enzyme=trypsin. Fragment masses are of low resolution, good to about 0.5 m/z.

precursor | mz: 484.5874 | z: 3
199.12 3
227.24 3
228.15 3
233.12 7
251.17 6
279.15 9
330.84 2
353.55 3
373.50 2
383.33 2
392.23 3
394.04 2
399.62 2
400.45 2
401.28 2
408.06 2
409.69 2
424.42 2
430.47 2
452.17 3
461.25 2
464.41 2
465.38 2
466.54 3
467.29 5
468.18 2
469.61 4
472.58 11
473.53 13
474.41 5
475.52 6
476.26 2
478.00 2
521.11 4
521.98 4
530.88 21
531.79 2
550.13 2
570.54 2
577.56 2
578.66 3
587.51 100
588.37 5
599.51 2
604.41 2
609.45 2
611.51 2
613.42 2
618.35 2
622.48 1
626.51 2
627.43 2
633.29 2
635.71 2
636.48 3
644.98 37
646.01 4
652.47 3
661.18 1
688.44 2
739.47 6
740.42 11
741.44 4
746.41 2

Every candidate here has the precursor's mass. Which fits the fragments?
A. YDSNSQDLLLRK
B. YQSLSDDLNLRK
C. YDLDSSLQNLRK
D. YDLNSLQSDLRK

Option D. The b and y ion matches total 3 for A, 1 for B, 6 for C and 10 for D.

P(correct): 99%
Annotated peaks: 251.17 a2+, 279.15 b2+, 392.23 b3+, 473.53 y8++, 530.88 y9++, 587.51 y10++, 618.35 y5+, 644.98 y11++, 746.41 y6+